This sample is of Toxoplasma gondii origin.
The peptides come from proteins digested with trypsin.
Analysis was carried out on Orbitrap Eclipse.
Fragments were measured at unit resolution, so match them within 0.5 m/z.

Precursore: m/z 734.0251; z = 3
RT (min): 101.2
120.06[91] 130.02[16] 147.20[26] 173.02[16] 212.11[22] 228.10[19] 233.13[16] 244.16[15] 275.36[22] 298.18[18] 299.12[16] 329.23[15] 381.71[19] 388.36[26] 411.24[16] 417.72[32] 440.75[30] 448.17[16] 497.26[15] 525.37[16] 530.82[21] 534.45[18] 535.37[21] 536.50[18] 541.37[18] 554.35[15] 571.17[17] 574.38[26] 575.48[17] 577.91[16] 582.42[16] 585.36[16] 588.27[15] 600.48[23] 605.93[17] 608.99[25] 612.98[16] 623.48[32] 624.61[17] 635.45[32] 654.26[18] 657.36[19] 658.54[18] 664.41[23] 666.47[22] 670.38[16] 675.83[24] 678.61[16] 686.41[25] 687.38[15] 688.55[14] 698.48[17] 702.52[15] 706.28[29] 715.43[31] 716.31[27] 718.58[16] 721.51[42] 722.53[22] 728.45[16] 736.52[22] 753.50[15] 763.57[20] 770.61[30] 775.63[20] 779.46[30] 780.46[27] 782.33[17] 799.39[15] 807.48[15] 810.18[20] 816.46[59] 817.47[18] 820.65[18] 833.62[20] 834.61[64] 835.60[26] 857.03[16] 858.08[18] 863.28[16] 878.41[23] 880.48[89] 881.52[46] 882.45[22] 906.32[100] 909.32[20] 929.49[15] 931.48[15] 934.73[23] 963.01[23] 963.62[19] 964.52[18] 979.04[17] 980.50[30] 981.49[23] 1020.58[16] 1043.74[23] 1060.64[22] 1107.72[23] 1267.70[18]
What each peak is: 147.20 (y1 +K), 275.36 (y2 +Q), 388.36 (y3 +L), 535.37 (y4 +M[Oxidation]), 664.41 (y5 +E), 779.46 (y6 +N[Deamidated]), 880.48 (y7 +T), 440.75 (y7++), 554.35 (y9++ +NI), 1043.74 (y17++), 686.41 (b6), 980.50 (b8 +FF), 833.62 (b14++), 963.62 (b16++ +M[Oxidation]L), 212.11 (b2-NH3), 298.18 (b3-H2O), 411.24 (b4-H2O), 816.46 (b7-NH3), 120.06 (immonium F), 817.47 (b7-NH3 M+1), 881.52 (y7 M+1), 981.49 (b8 M+1)
Candidate sequences:
  NNSLEQFFINITN[Deamidated]EM[Oxidation]LQK | very strong
Mods: deamidation on N13 and oxidation on M15
Mass error: +0.8 ppm
Matched intensity: 29%
Cleavages seen: 11 of 17
Taxon: Toxoplasma gondii
Neutral mass: 2199.053 Da
Order not shown by the fragments: N2-Q6, N10-I11